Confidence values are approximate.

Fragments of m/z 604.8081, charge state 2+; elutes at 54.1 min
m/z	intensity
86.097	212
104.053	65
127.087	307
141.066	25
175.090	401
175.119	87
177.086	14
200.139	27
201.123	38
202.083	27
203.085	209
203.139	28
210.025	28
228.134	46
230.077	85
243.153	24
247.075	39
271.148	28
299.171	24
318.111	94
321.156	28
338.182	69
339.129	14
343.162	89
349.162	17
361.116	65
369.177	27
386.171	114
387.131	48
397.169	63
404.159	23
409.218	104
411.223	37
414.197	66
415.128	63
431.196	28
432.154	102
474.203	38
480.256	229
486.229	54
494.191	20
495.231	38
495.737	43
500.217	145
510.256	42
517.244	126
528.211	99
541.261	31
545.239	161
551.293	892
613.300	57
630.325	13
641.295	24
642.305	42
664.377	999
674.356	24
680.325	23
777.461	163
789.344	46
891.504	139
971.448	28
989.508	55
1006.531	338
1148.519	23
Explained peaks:
86.10,Imm-L/I
104.05,Imm-M
175.09,a2
175.12,y1
200.14,internal NL-CO
202.08,internal DN-CO
203.09,b2
228.13,internal NL
230.08,internal DN
247.08,internal MD
318.11,b3
321.16,y2-NH3
338.18,y2
343.16,internal DNL
361.12,internal MDN
404.16,a4
409.22,y3
415.13,b4-NH3
432.15,b4
474.20,internal MDNL
480.26,y4
517.24,a5
528.21,b5-NH3
545.24,b5
551.29,y5
641.30,b6-NH3
664.38,y6
777.46,y7
891.50,y8
989.51,y9-NH3
1006.53,y9
Interpretation: AMDNLIAAAYR
Probability: 99%
Molecular formula: C52H85N15O16S; Monoisotopic mass: 1207.6019 Da; Mass error: -0.2 ppm; Intensity explained: 77%; Backbone bonds with an ion: 9 of 10; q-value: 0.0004; Protein's organism: Synechocystis sp.; Neutral mass: 1207.602 Da

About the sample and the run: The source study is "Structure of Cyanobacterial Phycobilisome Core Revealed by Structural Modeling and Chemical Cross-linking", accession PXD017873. This sample is of Synechocystis sp. PCC 6803 substr. GT-S origin. Protease: trypsin. Acquired on Q Exactive HF.